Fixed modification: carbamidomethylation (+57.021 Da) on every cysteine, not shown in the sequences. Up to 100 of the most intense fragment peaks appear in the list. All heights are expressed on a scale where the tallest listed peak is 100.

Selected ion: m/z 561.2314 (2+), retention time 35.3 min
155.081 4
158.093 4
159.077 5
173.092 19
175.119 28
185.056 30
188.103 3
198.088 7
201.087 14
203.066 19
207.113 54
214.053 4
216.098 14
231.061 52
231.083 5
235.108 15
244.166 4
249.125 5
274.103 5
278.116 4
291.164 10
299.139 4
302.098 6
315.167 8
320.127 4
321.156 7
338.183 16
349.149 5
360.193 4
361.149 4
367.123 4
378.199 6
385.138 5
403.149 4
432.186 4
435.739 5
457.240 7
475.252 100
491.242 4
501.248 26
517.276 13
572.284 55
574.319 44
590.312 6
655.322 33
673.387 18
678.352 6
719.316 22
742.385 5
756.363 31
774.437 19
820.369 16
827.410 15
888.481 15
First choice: DDATM[Oxidation]AYYR
Chance of being right: 0.99
Modified residues: oxidation on M5
Chemical formula: C47H68N12O18S
Theoretical neutral mass: 1120.4495 Da
Mass error: -1.1 ppm
Matched intensity: 38%
Cleavages seen: 7 of 8
Neutral mass: 1120.448 Da
Order not fixed by the main ion series: none
Labelled peaks: y1+ 175.119 | y2+ 338.183 | y3+ 501.248 | y4+ 572.284 | y5+ 719.316 | y6+ 820.369 | b2+ 231.061 | b3+ 302.098 | b4+ 403.149 | y1-NH3+ 158.093 | y2-NH3+ 321.156 | y5-CH4SO+ 655.322 | y7-CH4SO+ 827.410 | b4-H2O+ 385.138 | a2+ 203.066 | a3+ 274.103 | internal ATM[Oxidation] 320.127

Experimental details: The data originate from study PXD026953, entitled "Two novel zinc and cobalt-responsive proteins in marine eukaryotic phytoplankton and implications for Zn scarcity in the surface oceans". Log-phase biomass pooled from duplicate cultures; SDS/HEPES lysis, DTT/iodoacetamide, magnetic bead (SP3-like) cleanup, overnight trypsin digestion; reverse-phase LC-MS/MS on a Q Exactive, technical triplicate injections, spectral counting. Sample conditions: organism: Thalassiosira pseudonana; strain: CCMP1335; material: whole cells; treatment: cobalt added (no zinc); time: log phase; medium: EDTA-buffered trace metal seawater medium. Digestion enzyme: trypsin. Data acquired on Q Exactive.